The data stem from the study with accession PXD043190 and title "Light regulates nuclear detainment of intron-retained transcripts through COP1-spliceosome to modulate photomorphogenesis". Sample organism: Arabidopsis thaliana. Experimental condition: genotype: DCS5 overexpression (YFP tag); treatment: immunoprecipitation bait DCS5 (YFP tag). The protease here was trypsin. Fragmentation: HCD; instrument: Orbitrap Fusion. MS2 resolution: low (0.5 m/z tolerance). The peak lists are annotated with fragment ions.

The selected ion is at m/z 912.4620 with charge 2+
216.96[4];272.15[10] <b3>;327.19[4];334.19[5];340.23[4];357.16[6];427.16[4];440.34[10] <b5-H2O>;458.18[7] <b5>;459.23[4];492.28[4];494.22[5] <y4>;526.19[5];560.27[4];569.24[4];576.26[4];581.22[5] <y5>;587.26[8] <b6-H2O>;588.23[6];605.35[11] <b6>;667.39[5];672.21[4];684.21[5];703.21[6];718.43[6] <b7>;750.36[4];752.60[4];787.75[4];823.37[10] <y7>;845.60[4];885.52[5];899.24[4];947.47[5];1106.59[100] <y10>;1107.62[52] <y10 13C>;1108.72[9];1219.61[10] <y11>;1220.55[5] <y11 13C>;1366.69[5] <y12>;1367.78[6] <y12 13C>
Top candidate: TGIADFIPADIESVGYR [probable]
Elemental formula: C82H126N20O27
Precursor error: -0.4 ppm
Share of listed intensity explained: 68%
Cleavages seen: 7 of 16
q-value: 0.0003